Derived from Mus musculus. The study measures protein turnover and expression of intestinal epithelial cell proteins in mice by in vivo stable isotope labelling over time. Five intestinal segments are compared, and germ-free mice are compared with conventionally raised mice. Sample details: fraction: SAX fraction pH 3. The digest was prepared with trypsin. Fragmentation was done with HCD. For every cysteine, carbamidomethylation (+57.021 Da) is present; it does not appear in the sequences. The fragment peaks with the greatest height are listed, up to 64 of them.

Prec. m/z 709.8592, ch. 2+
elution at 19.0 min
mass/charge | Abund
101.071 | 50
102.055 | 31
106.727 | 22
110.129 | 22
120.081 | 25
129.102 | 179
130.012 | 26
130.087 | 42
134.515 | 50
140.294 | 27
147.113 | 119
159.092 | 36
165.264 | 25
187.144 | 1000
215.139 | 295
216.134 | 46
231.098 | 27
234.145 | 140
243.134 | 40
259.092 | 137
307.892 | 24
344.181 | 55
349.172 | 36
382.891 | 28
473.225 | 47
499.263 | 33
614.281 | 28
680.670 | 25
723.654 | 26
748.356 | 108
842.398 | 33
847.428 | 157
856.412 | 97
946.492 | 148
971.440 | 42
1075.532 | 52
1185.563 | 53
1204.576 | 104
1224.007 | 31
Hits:
  TIEEVVGRAN[Deamidated]DSK 90%
Modifications: deamidation on N10; Molecular formula: C58H99N17O24; Monoisotopic mass: 1417.7049 Da; Bond coverage: 8 of 12; From protein: Aldehyde dehydrogenase, mitochondrial (Aldh2, P47738); Protein positions: 431-443
Annotated peaks:
102.06	immonium E
129.10	y(1)-H2O
130.09	y(1)-NH3
147.11	y(1)
187.14	a(2)
215.14	b(2)
216.13	y(2)-H2O
231.10	EE-CO internal
234.15	y(2)
243.13	IE internal
259.09	EE internal
344.18	b(3)
349.17	y(3)
473.23	b(4)
748.36	y(7)
847.43	y(8)
946.49	y(9)
1075.53	y(10)
1185.56	b(11)
1204.58	y(11)